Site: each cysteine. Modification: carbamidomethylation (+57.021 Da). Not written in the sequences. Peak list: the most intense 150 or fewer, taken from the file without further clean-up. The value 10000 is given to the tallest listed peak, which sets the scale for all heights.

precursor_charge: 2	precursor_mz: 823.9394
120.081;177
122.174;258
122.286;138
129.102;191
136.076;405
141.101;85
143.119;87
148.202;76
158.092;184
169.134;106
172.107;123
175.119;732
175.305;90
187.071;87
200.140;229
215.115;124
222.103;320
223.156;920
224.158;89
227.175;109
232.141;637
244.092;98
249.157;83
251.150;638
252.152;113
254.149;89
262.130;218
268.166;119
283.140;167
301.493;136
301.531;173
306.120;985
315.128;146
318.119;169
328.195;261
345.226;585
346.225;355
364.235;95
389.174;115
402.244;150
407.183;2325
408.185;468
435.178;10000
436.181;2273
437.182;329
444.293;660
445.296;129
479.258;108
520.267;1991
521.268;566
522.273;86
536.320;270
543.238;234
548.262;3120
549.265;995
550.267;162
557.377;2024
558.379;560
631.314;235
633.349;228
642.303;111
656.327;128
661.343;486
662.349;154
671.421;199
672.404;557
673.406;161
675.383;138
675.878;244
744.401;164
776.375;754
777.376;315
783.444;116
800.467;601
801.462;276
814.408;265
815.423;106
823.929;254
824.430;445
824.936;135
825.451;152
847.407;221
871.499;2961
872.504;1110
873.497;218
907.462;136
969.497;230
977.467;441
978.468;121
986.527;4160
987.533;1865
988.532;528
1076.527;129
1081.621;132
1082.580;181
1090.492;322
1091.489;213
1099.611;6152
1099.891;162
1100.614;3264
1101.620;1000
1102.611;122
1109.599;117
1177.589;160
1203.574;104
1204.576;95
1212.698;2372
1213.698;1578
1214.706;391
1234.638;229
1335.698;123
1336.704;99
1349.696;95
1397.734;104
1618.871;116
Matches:
- (-17.03)-QWHIIDAQDIVLGR (firm, 99%)
Theoretical neutral mass: 1645.8576 Da | Precursor mass error: +4.0 ppm | Matched intensity: 85% | Protein: Large ribosomal subunit protein uL13 (rplM, A0ABY6IAY3) | Stretches of unproven order: Q1-W2
Fragment ions: 175.119: y_1 | 232.141: y_2 | 345.226: y_3 | 444.293: y_4 | 557.377: y_5 | 672.404: y_6 | 800.467: y_7 | 871.499: y_8 | 986.527: y_9 | 1099.611: y_10 | 1212.698: y_11 | 675.383: y_12 2+ | 435.178: b_3 | 548.262: b_4 | 661.343: b_5 | 776.375: b_6 | 847.407: b_7 | 1090.492: b_9 | 1203.574: b_10 | 158.092: y_1-NH3 | 215.115: y_2-NH3 | 328.195: y_3-NH3 | 783.444: y_7-NH3 | 969.497: y_9-NH3 | 1082.580: y_10-NH3 | 1397.734: b_12-H2O | 407.183: a_3 | 520.267: a_4 | 633.349: a_5 | 815.423: precursor-NH3 2+ | 187.071: internal DA | 223.156: internal HI-CO | 227.175: internal II | 244.092: internal QD | 251.150: internal HI | 315.128: internal DAQ | 364.235: internal HII | 479.258: internal HIID | 224.158: internal HI-CO isotope | 252.152: internal HI isotope | 408.185: a_3 isotope | 436.181: b_3 isotope | 437.182: b_3 2nd isotope | 445.296: y_4 isotope | 521.268: a_4 isotope | 522.273: a_4 2nd isotope | 549.265: b_4 isotope | 550.267: b_4 2nd isotope | 558.379: y_5 isotope | 662.349: b_5 isotope | 673.406: y_6 isotope | 777.376: b_6 isotope | 872.504: y_8 isotope | 987.533: y_9 isotope | 988.532: y_9 2nd isotope | 1091.489: b_9 isotope | 1100.614: y_10 isotope | 1101.620: y_10 2nd isotope | 1204.576: b_10 isotope | 1213.698: y_11 isotope | 1214.706: y_11 2nd isotope

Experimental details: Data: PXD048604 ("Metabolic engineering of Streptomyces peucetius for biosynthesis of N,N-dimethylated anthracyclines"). Sampled organism(s): Streptomyces peucetius subsp. caesius. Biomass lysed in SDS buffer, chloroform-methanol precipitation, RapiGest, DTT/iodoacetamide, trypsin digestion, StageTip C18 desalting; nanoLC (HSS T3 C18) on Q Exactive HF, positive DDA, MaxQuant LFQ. Digest: trypsin. Instrument: Q Exactive HF (fragmentation by HCD).